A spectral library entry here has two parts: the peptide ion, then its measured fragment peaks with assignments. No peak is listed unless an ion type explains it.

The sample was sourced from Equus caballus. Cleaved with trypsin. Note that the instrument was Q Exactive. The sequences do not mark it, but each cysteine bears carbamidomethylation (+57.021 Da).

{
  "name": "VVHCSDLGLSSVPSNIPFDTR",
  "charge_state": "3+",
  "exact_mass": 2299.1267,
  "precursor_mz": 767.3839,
  "mz_values": [175.119, 228.134, 258.145, 261.123, 276.167, 281.125, 299.135, 336.203, 412.220, 500.156, 618.287, 635.315, 698.294, 811.378, 862.440, 868.399, 949.471, 981.485, 1046.528, 1137.538],
  "intensity_values": [138, 80, 69, 116, 990, 145, 287, 107, 144, 74, 72, 506, 158, 174, 64, 522, 93, 130, 999, 109],
  "annotation": ["y1", "internal-NI", "internal-GLS", "y4-NH3(2+)", "y2", "internal-PSN-H2O", "internal-PSN", "b3", "internal-PSNI", "internal-HCSD", "y5-NH3", "y5", "b6", "b7", "y7", "b8", "y8", "b9", "y9", "b11-H2O"]
}
Assignment confidence: firm

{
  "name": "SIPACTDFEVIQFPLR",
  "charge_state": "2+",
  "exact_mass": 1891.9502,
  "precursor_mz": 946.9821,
  "mz_values": [133.043, 141.102, 169.097, 173.129, 175.119, 329.128, 368.229, 377.112, 385.256, 532.325, 545.203, 660.382, 773.466, 872.537, 1001.575, 1148.646, 1263.667, 1364.721],
  "intensity_values": [624, 913, 991, 814, 458, 985, 293, 292, 825, 614, 441, 543, 784, 559, 590, 999, 452, 565],
  "annotation": ["imm. C(cam)", "internal-PA-CO", "internal-PA", "a2", "y1", "internal-PAC", "y3-NH3", "internal-CTD", "y3", "y4", "internal-PACTD", "y5", "y6", "y7", "y8", "y9", "y10", "y11"]
}
Assignment confidence: firm

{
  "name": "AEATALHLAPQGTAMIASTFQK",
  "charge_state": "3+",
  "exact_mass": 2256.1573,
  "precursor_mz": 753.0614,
  "mz_values": [130.086, 147.113, 173.092, 198.124, 201.087, 226.119, 251.151, 257.161, 258.145, 272.124, 275.171, 276.134, 283.140, 322.187, 384.188, 422.239, 523.289, 610.320, 681.357, 694.353, 780.406, 794.441, 807.437, 878.474, 925.482, 1154.589],
  "intensity_values": [160, 193, 975, 160, 999, 704, 275, 265, 421, 215, 303, 245, 222, 274, 589, 395, 234, 591, 918, 270, 154, 507, 401, 898, 405, 177],
  "annotation": ["y1-NH3", "y1", "a2", "internal-PQ-CO", "b2", "internal-PQ", "internal-LH", "y2-H2O", "y2-NH3", "b3", "y2", "internal-FQ", "internal-PQG", "internal-ALH", "internal-PQGT", "y3", "y4", "y5", "y6", "b7", "b16-NH3(2+)", "y7", "b8", "b9", "y8", "y11"]
}
Assignment confidence: firm

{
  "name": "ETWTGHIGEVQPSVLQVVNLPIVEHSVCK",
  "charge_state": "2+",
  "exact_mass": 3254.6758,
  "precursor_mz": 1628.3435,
  "mz_values": [159.092, 195.088, 225.098, 296.135, 307.143, 493.244, 525.303, 576.314, 612.292, 630.302, 684.310, 694.295, 712.306, 759.346, 797.396, 807.378, 825.391, 858.410, 882.408, 993.435, 1011.451, 1050.535, 1068.552, 1092.508, 1110.525, 1181.631, 1220.567, 1238.578, 1295.673, 1394.736, 2018.110, 2129.136],
  "intensity_values": [199, 181, 167, 87, 269, 306, 153, 156, 85, 587, 633, 556, 999, 282, 273, 272, 634, 220, 178, 146, 337, 177, 906, 149, 288, 148, 190, 470, 237, 154, 309, 129],
  "annotation": ["imm. W", "internal-GH", "internal-HS", "internal-TGH", "y2", "y4", "internal-PSVLQ", "internal-PIVEH", "y5-H2O", "y5", "a6", "b6-H2O", "b6", "y6", "a7", "b7-H2O", "b7", "y7", "b8", "b9-H2O", "b9", "y9-H2O", "y9", "b10-H2O", "b10", "y10", "b11-H2O", "b11", "y11", "y12", "y18", "y19-NH3"]
}
Assignment confidence: firm

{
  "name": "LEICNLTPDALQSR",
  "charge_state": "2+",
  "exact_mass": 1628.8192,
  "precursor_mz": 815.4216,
  "mz_values": [133.043, 175.119, 215.139, 243.134, 284.125, 356.218, 388.165, 574.331, 786.411, 887.458, 1000.542, 1114.584, 1274.616],
  "intensity_values": [455, 246, 428, 815, 104, 125, 281, 618, 999, 707, 253, 267, 218],
  "annotation": ["imm. C(cam)", "y1", "a2", "b2", "internal-PDA", "b3", "internal-ICN", "y5", "y7", "y8", "y9", "y10", "y11"]
}
Assignment confidence: good